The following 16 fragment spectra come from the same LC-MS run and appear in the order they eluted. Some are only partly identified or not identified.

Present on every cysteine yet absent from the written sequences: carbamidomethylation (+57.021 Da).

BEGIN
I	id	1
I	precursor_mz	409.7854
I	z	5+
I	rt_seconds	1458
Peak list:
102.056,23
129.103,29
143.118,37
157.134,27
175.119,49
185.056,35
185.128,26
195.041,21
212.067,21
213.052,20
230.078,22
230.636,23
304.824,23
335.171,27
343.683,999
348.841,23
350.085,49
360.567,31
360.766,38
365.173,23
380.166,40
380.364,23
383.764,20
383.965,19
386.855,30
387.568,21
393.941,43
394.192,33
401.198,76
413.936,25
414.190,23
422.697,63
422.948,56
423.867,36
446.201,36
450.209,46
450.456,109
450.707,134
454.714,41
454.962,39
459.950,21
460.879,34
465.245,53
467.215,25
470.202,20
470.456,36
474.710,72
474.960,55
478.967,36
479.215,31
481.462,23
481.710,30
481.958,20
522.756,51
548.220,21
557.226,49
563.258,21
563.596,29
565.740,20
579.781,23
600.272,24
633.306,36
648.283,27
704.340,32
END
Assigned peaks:
imm. E: 102.056
y1: 175.119
b2-H2O: 212.067
b2-NH3: 213.052
b2: 230.078
y3^2: 230.636
y5-NH3^2: 335.171
y5^2: 343.683
y8^3: 348.841
y9^3: 386.855
y6^2: 401.198
y7^2: 465.245
y8^2: 522.756
y13^3: 563.258
y13^3 iso1: 563.596
y9^2: 579.781
Peptide: DNQDREENDKDPERER (0.99)
Chemical formula: C78H125N29O36 | Backbone bonds with an ion: 9 of 15 | From protein: Eukaryotic translation initiation factor 3 subunit A (EIF3A, Q14152)

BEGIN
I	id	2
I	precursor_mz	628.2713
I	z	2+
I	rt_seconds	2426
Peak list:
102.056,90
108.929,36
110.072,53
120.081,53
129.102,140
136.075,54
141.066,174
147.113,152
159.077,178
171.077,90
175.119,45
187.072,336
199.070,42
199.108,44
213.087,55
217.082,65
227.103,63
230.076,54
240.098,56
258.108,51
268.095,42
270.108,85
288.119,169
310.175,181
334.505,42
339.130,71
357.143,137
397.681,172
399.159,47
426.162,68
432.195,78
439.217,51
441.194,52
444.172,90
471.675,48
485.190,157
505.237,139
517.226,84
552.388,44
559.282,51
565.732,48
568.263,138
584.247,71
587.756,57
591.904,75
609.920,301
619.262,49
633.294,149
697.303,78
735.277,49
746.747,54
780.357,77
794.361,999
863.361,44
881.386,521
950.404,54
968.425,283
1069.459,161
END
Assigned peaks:
imm. E: 102.056
y1-H2O: 129.102
imm. Y: 136.075
y1: 147.113
a2: 159.077
b2: 187.072
int(DT-H2O): 199.070
int(PE-CO): 199.108
int(DT): 217.082
int(PE): 227.103
b3-H2O: 270.108
b3: 288.119
y2: 310.175
b4-H2O: 357.143
y6^2: 397.681
y7-H2O^2: 432.195
y3: 439.217
y7^2: 441.194
b5-H2O: 444.172
int(PEEE): 485.190
y4: 568.263
y10-NH3^2: 584.247
prec-H2O^2: 619.262
y5: 697.303
y6: 794.361
y7: 881.386
y8-H2O: 950.404
y8: 968.425
y9: 1069.459
Peptide: ADTSSPEEEYK (0.99)
Chemical formula: C52H78N12O24 | Backbone bonds with an ion: 9 of 10 | From protein: Nck-associated protein 1-like (NCKAP1L, P55160)

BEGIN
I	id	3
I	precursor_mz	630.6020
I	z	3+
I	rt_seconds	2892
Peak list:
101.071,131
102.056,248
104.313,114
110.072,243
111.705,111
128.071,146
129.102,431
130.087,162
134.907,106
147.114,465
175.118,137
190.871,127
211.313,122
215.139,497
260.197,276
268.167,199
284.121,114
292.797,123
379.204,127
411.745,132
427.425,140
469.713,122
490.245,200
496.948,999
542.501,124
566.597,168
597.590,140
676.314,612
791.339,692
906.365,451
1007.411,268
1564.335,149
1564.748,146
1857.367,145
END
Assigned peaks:
a1: 101.071
imm. E: 102.056
imm. H: 110.072
y1-H2O: 129.102
y1-NH3: 130.087
y1: 147.114
y2: 260.197
b3: 379.204
y4: 490.245
y6: 676.314
y7: 791.339
y8: 906.365
y9: 1007.411
Peptide: QLHQ[+0.9840]SCQTDDGEDDLK (0.50) or QLHQSCQ[+0.9840]TDDGEDDLK (0.40) or QLHQSCQTDDGEDDLK with an M+1 precursor (0.05) or Q[+0.9840]LHQSCQTDDGEDDLK (0.05)
From protein: COP9 signalosome complex subunit 2 (COPS2, P61201)

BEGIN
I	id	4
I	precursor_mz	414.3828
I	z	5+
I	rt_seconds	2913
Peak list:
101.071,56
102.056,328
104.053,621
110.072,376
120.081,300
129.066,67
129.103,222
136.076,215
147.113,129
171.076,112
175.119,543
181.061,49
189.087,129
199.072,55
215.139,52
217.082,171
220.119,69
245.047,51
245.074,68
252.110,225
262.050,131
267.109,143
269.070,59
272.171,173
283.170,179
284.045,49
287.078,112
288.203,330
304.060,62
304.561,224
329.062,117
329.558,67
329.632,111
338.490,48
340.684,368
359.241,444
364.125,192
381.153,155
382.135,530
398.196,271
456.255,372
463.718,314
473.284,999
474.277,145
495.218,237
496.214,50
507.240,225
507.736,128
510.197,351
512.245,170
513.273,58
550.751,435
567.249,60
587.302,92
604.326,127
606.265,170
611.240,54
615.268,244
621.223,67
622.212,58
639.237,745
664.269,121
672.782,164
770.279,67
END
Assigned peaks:
imm. Q: 101.071
imm. E: 102.056
imm. M: 104.053
imm. H: 110.072
y1: 175.119
int(TD-CO): 189.087
int(TD-H2O): 199.072
int(TD): 217.082
int(ED): 245.074
b2: 267.109
y2: 272.171
y4^2: 283.170
y8^3: 338.490
y5^2: 340.684
b3-H2O: 364.125
b3: 382.135
y6^2: 398.196
y7^2: 463.718
b4: 495.218
y8^2: 507.240
y9^2: 550.751
y10-H2O^2: 606.265
y10^2: 615.268
y11-NH3^2: 664.269
y11^2: 672.782
Peptide: HEDLQTDESSMDDRHPR (0.99)
Chemical formula: C81H126N28O34S | Backbone bonds with an ion: 13 of 16 | From protein: Ran-binding protein 10 (RANBP10, Q6VN20)

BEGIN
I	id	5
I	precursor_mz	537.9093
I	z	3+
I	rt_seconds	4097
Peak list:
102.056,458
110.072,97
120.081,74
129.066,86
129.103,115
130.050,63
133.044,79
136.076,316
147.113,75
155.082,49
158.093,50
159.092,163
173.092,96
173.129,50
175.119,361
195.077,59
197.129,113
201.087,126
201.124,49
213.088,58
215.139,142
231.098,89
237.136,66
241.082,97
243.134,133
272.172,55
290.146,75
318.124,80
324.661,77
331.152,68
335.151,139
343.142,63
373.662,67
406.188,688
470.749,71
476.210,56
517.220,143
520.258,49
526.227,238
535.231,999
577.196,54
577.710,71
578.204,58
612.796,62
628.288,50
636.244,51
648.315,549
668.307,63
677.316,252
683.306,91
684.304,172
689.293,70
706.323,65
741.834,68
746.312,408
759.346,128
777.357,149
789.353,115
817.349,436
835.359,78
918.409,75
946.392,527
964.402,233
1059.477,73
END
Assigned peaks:
a1: 102.056
int(GA): 129.066
imm. C(cam): 133.044
imm. Y: 136.076
y1-NH3: 158.093
int(AE-CO): 173.092
y1: 175.119
int(AE): 201.087
int(EL-CO): 215.139
a2: 231.098
b2-H2O: 241.082
int(EL): 243.134
y2-NH3: 318.124
y5^2: 324.661
y2: 335.151
b6-H2O^2: 373.662
y3: 406.188
y4-H2O: 517.220
b4-H2O: 526.227
y4: 535.231
y10^2: 612.796
y5: 648.315
y11-H2O^2: 668.307
y11^2: 677.316
b5-H2O: 689.293
y12^2: 741.834
b6-H2O: 746.312
y6-H2O: 759.346
y6: 777.357
b7-H2O: 817.349
b7: 835.359
b8-H2O: 946.392
b8: 964.402
b9-H2O: 1059.477
Peptide: EEERYGAELEACR (0.99)
Chemical formula: C65H102N20O26S | Backbone bonds with an ion: 9 of 12 | From protein: Mitochondrial potassium channel ATP-binding subunit (ABCB8, Q9NUT2)

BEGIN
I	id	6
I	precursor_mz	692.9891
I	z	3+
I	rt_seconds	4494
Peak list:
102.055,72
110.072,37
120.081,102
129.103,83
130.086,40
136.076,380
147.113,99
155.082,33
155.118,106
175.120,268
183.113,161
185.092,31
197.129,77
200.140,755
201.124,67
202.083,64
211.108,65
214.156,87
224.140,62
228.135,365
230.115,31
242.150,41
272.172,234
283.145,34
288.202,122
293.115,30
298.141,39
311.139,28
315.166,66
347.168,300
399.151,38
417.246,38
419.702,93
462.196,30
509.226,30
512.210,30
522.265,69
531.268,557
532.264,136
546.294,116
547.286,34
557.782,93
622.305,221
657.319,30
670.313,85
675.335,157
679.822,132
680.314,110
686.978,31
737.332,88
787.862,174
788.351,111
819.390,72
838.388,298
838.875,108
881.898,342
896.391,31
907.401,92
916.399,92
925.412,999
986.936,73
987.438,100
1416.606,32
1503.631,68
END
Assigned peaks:
imm. E: 102.055
y1: 175.120
int(LS-H2O): 183.113
a2: 200.140
int(LS): 201.124
b2-NH3: 211.108
b2: 228.135
b3-NH3: 298.141
b3: 315.166
y3: 347.168
y4: 462.196
y9^2: 522.265
y10^2: 557.782
y11^2: 622.305
y12^2: 679.822
prec-H2O^3: 686.978
y13^2: 737.332
y14^2: 787.862
y15^2: 838.388
y16^2: 881.898
y17-H2O^2: 916.399
y17^2: 925.412
Peptide: NLSSTTDDEAPRLSQN[+0.9840]GDR (0.99)
Chemical formula: C81H133N27O37 | Backbone bonds with an ion: 12 of 18 | From protein: Ladinin-1 (LAD1, O00515)

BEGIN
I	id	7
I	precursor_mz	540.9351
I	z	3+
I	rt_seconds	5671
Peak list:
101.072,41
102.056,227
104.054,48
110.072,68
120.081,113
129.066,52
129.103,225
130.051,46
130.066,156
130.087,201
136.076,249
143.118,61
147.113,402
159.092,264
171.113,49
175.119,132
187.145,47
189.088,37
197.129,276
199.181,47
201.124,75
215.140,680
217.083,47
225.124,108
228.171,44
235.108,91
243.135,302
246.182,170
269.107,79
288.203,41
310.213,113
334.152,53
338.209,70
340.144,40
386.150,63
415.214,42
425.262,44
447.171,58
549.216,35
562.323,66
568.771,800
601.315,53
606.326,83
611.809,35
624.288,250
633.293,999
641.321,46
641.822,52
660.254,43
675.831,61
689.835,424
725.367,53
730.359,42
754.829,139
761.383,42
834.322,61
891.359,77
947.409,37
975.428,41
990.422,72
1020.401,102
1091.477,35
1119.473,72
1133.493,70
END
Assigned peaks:
a1: 102.056
y1-H2O: 129.103
y1-NH3: 130.087
y1: 147.113
imm. W: 159.092
a2: 215.140
b2-H2O: 225.124
y2-H2O: 228.171
b2: 243.135
y2: 246.182
b3-H2O: 338.209
y10^2: 568.771
y5: 606.326
y11-H2O^2: 624.288
y11^2: 633.293
y12^2: 689.835
Peptide: ELIEGSRDDSSWVK (0.90)
Chemical formula: C69H109N19O26 | Backbone bonds with an ion: 6 of 13 | From protein: Dystonin (DST, Q03001)

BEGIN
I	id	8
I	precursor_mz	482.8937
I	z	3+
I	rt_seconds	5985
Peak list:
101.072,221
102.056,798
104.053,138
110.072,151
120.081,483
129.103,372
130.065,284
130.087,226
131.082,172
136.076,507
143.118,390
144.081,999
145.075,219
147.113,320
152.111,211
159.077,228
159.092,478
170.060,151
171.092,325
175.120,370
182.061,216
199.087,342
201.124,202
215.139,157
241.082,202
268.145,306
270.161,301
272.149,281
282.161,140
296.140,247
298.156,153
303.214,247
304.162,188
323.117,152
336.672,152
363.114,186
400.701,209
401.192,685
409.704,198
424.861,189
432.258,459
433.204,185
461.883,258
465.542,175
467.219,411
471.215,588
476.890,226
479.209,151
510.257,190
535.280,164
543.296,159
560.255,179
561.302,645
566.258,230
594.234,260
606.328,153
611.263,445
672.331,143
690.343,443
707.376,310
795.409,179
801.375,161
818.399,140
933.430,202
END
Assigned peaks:
imm. Q: 101.072
imm. E: 102.056
y1-H2O: 129.103
y1-NH3: 130.087
y1: 147.113
y2^2: 152.111
imm. W: 159.092
y4-H2O^2: 272.149
y2: 303.214
y5-H2O^2: 336.672
y6-H2O^2: 400.701
y6-NH3^2: 401.192
y6^2: 409.704
y3: 432.258
y7^2: 467.219
prec-H2O^3: 476.890
y8^2: 560.255
y4: 561.302
b4-H2O: 611.263
y5-H2O: 672.331
y5: 690.343
y6-NH3: 801.375
y6: 818.399
y7: 933.430
Peptide: [+42.0106]-WVWDQEEERK (0.99)
Chemical formula: C65H91N17O21 | Backbone bonds with an ion: 8 of 9 | From protein: LIM domain only protein 7 (LMO7, Q8WWI1)

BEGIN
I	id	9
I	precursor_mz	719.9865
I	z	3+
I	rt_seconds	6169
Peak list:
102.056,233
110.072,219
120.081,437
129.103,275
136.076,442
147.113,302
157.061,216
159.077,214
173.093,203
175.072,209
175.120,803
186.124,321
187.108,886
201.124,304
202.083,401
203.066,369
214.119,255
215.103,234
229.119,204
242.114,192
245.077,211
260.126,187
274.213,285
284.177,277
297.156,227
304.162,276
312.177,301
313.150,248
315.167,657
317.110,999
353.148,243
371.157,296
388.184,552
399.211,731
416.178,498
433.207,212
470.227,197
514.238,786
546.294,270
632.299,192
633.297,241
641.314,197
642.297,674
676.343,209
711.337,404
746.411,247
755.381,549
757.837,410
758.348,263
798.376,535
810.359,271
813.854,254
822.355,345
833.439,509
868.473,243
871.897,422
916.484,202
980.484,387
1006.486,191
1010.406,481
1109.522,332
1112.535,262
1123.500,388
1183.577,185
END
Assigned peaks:
imm. E: 102.056
imm. H: 110.072
a2: 175.072
y1: 175.120
b2: 203.066
y2: 312.177
b3: 317.110
a4: 388.184
y3: 399.211
b4: 416.178
y4: 514.238
y5: 642.297
y6: 755.381
y13^2: 757.837
y14-NH3^2: 813.854
y14^2: 822.355
y7: 868.473
y15^2: 871.897
y8-NH3: 980.484
y9: 1112.535
y10: 1183.577
Peptide: SDNVVEGNCADELLQN[+0.9840]SHR (0.98)
Chemical formula: C85H136N28O36S | Backbone bonds with an ion: 14 of 18 | From protein: Glutamyl-tRNA(Gln) amidotransferase subunit C, mitochondrial (GATC, O43716)

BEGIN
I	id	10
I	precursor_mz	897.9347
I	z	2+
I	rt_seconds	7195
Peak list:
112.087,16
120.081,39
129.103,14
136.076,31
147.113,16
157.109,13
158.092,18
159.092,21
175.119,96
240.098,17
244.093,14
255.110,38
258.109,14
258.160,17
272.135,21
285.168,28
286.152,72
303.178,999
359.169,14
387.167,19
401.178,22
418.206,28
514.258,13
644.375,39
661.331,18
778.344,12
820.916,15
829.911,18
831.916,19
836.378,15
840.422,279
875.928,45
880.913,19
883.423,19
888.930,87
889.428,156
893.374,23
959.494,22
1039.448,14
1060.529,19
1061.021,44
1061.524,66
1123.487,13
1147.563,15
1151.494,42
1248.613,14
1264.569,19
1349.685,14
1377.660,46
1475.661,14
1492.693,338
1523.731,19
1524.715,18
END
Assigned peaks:
imm. R-NH3: 112.087
y1-H2O: 157.109
y1-NH3: 158.092
imm. W: 159.092
y1: 175.119
int(DQ): 244.093
b2-NH3: 255.110
b2: 272.135
y2-H2O: 285.168
y2-NH3: 286.152
y2: 303.178
b3: 359.169
y3-NH3: 401.178
y3: 418.206
y4-NH3: 514.258
y5: 644.375
y14-NH3^2: 831.916
b8: 836.378
y14^2: 840.422
prec-H2O^2: 888.930
prec-NH3^2: 889.428
y7: 959.494
y8: 1060.529
y9: 1147.563
b10: 1151.494
y10: 1248.613
b11: 1264.569
y11: 1349.685
b12: 1377.660
b13-NH3: 1475.661
b13: 1492.693
y13: 1523.731
Peptide: DRSSTTSTWELLDQR (0.99)
Chemical formula: C74H119N23O29 | Backbone bonds with an ion: 13 of 14 | From protein: Probable cysteine--tRNA ligase, mitochondrial (CARS2, Q9HA77)

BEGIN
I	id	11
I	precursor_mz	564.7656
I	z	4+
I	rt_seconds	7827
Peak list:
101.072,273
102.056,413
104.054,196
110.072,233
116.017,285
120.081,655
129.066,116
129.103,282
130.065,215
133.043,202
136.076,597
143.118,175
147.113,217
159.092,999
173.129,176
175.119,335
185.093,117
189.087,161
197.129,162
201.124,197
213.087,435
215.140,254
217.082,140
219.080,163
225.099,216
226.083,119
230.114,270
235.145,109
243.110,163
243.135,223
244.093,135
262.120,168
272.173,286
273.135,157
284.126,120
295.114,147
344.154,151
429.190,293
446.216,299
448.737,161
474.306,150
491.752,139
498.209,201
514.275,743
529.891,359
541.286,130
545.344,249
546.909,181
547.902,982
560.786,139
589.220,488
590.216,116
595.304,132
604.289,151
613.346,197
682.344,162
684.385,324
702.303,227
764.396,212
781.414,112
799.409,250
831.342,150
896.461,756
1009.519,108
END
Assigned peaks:
imm. Q: 101.072
imm. E: 102.056
imm. H: 110.072
imm. F: 120.081
imm. C(cam): 133.043
imm. W: 159.092
y1: 175.119
b2: 225.099
y2: 272.173
int(PDA): 284.126
b5^2: 295.114
b4: 429.190
y8^2: 448.737
y4: 514.275
b5: 589.220
y5: 613.346
y6: 684.385
b6: 702.303
y7: 799.409
b7: 831.342
y8: 896.461
Peptide: HSGFCLETQNWPDAVNQPR (0.99)
Chemical formula: C97H142N30O31S | Backbone bonds with an ion: 12 of 18 | From protein: Galactose mutarotase (GALM, Q96C23)

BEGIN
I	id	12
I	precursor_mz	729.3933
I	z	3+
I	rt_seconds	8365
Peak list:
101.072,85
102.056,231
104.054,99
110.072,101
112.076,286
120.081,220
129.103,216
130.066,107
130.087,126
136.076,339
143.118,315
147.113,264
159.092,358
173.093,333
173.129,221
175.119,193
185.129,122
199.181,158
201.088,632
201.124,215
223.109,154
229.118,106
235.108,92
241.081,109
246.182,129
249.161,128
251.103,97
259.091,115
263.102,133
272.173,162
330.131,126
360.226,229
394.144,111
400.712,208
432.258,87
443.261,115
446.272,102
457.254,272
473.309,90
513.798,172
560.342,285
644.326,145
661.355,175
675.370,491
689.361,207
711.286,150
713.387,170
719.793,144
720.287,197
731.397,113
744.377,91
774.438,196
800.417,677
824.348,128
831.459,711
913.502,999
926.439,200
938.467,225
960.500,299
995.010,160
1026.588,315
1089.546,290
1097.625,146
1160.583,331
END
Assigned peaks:
a1: 102.056
y1-H2O: 129.103
y1-NH3: 130.087
y1: 147.113
int(AE-CO): 173.093
int(SL-CO): 173.129
int(IA): 185.129
int(AE): 201.088
int(SL): 201.124
int(EE-H2O): 241.081
y2: 246.182
int(EE): 259.091
int(AEE): 330.131
y3: 360.226
b7^2: 400.712
b8^2: 457.254
y4: 473.309
b9^2: 513.798
y5: 560.342
y6: 675.370
y7: 774.438
b7: 800.417
y8: 831.459
b8: 913.502
y9: 960.500
b9: 1026.588
y10: 1089.546
b10: 1097.625
y11: 1160.583
Peptide: [+42.0106]-SIKADDKLIAEEGVDSLNVK (0.80) or SIKADDK[+42.0106]LIAEEGVDSLNVK (0.20)
The site of the modification is ambiguous.
From protein: Mitochondrial proton/calcium exchanger protein (LETM1, O95202)

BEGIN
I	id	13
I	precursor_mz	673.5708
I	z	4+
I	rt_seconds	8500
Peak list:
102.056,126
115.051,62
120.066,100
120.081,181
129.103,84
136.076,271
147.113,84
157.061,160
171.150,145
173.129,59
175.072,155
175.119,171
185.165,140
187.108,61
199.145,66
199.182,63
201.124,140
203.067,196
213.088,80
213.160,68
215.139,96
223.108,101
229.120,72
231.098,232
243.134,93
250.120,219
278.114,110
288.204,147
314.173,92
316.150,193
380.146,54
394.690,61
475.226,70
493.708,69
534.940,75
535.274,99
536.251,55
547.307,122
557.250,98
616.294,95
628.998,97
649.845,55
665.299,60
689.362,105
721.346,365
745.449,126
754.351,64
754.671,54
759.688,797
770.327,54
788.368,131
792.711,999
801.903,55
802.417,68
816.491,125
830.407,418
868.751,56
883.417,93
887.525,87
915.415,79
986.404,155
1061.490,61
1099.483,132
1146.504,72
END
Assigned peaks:
imm. E: 102.056
int(SL-CO): 173.129
a2: 175.072
y1: 175.119
int(IV-CO): 185.165
int(SL): 201.124
b2: 203.067
int(IV): 213.160
int(DI): 229.120
y2: 288.204
b3: 316.150
y12^3: 534.940
y12^3 iso1: 535.274
y4: 547.307
y14^3: 616.294
y17^3: 721.346
y18^3: 759.688
y19^3: 792.711
y12^2: 801.903
y20^3: 830.407
y21^3: 868.751
Peptide: SDIVDSLDEDRLREQEEDQMLR (0.90)
Chemical formula: C108H179N33O45S | Backbone bonds with an ion: 10 of 21 | From protein: MICAL-like protein 2 (MICALL2, Q8IY33)

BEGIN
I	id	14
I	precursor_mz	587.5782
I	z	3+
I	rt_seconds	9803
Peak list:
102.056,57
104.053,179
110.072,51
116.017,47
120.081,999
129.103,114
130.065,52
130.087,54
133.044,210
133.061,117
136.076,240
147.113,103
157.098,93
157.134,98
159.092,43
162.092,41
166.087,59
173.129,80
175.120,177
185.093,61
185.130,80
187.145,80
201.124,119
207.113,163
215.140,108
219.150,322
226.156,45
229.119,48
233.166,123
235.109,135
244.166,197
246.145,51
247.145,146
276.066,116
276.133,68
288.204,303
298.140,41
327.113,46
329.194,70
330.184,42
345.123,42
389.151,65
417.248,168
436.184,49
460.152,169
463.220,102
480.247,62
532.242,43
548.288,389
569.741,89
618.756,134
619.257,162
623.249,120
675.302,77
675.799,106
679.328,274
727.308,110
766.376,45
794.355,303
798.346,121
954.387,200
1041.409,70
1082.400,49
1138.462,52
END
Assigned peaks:
imm. E: 102.056
imm. M: 104.053
imm. F: 120.081
imm. C(cam): 133.044
int(PS-CO): 157.098
int(SL-CO): 173.129
y1: 175.120
int(PS): 185.093
int(SL): 201.124
a2: 207.113
int(LD): 229.119
b2: 235.109
int(DC): 276.066
y2: 288.204
int(CPS-H2O): 327.113
b3-H2O: 330.184
int(CPS): 345.123
int(LDC): 389.151
y3: 417.248
int(DCPS): 460.152
b4: 463.220
y4: 548.288
y9^2: 569.741
b5: 623.249
y5: 679.328
y6: 794.355
y7: 954.387
y8: 1041.409
b9: 1082.400
y9: 1138.462
Peptide: FSLDCPSCDMMELR (0.99)
Chemical formula: C71H113N19O25S4 | Backbone bonds with an ion: 11 of 13 | From protein: Cell division cycle and apoptosis regulator protein 1 (CCAR1, Q8IX12)

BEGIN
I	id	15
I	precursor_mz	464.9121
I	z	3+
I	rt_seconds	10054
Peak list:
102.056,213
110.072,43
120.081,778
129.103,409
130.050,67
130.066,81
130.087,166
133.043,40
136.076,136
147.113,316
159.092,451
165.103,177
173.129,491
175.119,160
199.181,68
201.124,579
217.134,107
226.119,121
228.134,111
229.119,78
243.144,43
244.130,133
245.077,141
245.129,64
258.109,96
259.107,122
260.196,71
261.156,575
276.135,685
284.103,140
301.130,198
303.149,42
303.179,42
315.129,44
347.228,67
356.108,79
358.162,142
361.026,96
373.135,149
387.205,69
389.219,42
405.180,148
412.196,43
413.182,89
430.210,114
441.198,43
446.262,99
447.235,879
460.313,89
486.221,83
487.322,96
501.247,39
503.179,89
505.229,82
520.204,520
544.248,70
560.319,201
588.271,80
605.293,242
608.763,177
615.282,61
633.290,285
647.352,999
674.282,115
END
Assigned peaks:
imm. E: 102.056
imm. F: 120.081
y1-H2O: 129.103
y1-NH3: 130.087
y1: 147.113
imm. W: 159.092
int(IS-CO): 173.129
int(IS): 201.124
int(DI): 229.119
y2-H2O: 243.144
y2-NH3: 244.130
int(ED): 245.077
int(QE): 258.109
b2-NH3: 259.107
y2: 261.156
b2: 276.135
int(WN): 301.130
int(EDI): 358.162
int(QED): 373.135
int(SIW): 387.205
b3: 405.180
y3-NH3: 430.210
y3: 447.235
int(QEDI): 486.221
int(SIWN): 501.247
b4-NH3: 503.179
b4: 520.204
y4: 560.319
a5: 605.293
b5-H2O: 615.282
b5: 633.290
y5: 647.352
Peptide: FQEDIISIWNK (0.99)
Chemical formula: C65H97N15O19 | Backbone bonds with an ion: 9 of 10 | From protein: Eukaryotic translation initiation factor 4E type 2 (EIF4E2, O60573)

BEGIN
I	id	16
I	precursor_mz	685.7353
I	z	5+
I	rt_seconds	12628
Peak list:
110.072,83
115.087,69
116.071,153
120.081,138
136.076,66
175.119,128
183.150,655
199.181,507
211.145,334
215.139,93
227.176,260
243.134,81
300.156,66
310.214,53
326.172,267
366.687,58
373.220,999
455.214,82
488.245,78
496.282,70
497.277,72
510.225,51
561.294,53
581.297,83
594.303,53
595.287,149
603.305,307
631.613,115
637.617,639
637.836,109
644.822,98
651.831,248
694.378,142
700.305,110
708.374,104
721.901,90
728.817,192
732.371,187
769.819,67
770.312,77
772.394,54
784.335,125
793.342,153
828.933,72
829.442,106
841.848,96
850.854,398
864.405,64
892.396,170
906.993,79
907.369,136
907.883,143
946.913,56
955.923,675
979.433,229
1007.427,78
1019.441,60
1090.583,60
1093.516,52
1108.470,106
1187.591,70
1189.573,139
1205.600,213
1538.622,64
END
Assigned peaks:
imm. H: 110.072
imm. F: 120.081
y1: 175.119
int(PL-CO): 183.150
a2: 199.181
int(PL): 211.145
b2: 227.176
int(IAD): 300.156
int(PLV): 310.214
int(LDP): 326.172
y6^2: 366.687
y3: 373.220
int(PLDE): 455.214
y4: 488.245
b11-H2O^2: 594.303
b11^2: 603.305
y17^3: 637.617
b12^2: 651.831
y12^2: 700.305
b13^2: 708.374
y13^2: 728.817
y6: 732.371
y14-H2O^2: 784.335
y14^2: 793.342
y15-H2O^2: 841.848
y15^2: 850.854
b8: 864.405
y7: 892.396
y17-H2O^2: 946.913
y17^2: 955.923
y8: 1007.427
b10: 1090.583
y9: 1108.470
b11-H2O: 1187.591
b11: 1205.600
Peptide: LIADCHPGLLDPLVPLDEGPGHTDCPFDPTR (0.99)
Chemical formula: C150H230N40O48S2 | Backbone bonds with an ion: 18 of 30 | From protein: Keratinocyte-associated protein 3 (KRTCAP3, Q53RY4)

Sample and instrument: Sampled organism(s): Homo sapiens. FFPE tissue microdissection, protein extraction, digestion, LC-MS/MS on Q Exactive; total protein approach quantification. The sample: material: colorectal tissue, microdissected cells (FFPE); clinical group: adenoma. Enzymatic digestion was performed using trypsin. Fragmentation: HCD.